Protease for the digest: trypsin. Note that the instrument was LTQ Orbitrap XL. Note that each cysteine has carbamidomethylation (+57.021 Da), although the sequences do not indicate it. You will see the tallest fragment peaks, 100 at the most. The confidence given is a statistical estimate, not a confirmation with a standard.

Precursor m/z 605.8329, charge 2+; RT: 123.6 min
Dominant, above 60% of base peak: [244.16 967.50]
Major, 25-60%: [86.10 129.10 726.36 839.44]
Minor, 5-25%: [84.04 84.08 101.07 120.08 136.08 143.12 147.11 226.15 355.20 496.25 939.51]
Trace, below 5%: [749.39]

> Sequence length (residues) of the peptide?
Residue count: 10.

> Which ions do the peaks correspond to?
[(147.11, "y1 +K"), (244.16, "y2 +P"), (496.25, "b4"), (726.36, "b6 +MV"), (839.44, "b7 +I"), (967.50, "b8 +Q"), (129.10, "y1-H2O"), (226.15, "y2-H2O"), (355.20, "y3-NH3"), (84.04, "a1"), (84.08, "imm(K-NH3)"), (86.10, "imm(L/I)"), (101.07, "imm(Q)")]

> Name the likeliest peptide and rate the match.
* [Gln->pyro-Glu]-QRIDMVIQPK (confidence 99%)

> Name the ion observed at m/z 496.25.
m/z 496.25 is identified as b4, representing the first 4 residues (QRID), charge 1+.

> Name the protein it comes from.
Lipopolysaccharide export system protein LptA (lptA, Q88P98), residues 161 to 170.